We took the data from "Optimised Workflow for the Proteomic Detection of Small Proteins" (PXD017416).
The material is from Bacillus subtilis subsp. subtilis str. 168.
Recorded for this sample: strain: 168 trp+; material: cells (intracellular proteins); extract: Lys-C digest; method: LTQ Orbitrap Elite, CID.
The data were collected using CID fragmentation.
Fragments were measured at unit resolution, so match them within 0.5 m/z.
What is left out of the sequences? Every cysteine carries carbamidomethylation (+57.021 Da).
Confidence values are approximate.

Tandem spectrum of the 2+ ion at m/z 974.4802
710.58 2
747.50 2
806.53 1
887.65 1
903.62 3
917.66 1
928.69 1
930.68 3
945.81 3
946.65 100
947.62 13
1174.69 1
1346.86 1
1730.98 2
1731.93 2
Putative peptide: DTAQWGDFVSGPRVVDAK
Match confidence: 0.90
PTMs: none | Species: Bacillus subtilis | Termini: one end was not made by the enzyme
Peak labels: 903.62 b8-H2O | 1730.98 b16 | 928.69 y9 | 1346.86 y13